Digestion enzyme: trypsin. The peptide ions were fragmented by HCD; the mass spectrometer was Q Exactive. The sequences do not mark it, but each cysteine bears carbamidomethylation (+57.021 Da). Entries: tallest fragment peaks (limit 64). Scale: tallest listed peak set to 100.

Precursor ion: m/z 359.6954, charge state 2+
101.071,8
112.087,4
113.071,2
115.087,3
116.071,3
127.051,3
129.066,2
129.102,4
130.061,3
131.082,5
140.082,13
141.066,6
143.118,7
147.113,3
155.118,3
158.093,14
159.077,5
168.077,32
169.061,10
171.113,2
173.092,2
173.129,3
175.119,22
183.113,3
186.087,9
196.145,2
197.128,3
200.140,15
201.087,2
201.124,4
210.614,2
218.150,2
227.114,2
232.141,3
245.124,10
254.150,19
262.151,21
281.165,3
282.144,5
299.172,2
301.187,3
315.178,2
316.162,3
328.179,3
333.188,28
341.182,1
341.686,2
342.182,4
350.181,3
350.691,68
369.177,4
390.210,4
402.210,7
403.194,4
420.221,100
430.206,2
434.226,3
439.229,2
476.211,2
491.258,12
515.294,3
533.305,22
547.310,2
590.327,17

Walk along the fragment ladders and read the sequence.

From precursor m/z 359.6954 and charge 2+, the neutral mass comes to 717.376 Da.

y ladder, starting at 19.018 for water plus a proton, read from the C-terminus:
y1 175.119: +156.101 = R
y2 262.151: +87.032 = S
y3 333.188: +71.037 = A
y4 420.221: +87.033 = S
y5 533.305: +113.084 = L/I
y6 590.327: +57.022 = G
From the end of the y ladder to the whole peptide (MH+): 128.06 = Q

b ladder from the N-terminus, baseline proton = 1.007:
b2 186.087: +185.080 = a gap consistent with A + N, or G + Q
b3 299.172: +113.085 = L/I

The matched sequence, QGISASR, has a theoretical mass of 717.377 Da. These steps cannot tell L from I.

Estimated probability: 0.99
Peak identities:
101.07	a1
112.09	R-17 immonium
131.08	SA-28 internal
141.07	SA-18 internal
143.12	GI-28 internal
158.09	a2
159.08	SA internal
168.08	b2-18
169.06	b2-17
171.11	GI internal
173.13	IS-28 internal
175.12	y1
183.11	IS-18 internal
186.09	b2
201.12	IS internal
210.61	y4(2+)
245.12	y2-17
262.15	y2
281.17	b3-18
282.14	b3-17
299.17	b3
315.18	y3-18
316.16	y3-17
333.19	y3
350.69	parent-18(2+)
369.18	b4-17
402.21	y4-18
403.19	y4-17
420.22	y4
439.23	b5-18
515.29	y5-18
533.31	y5
590.33	y6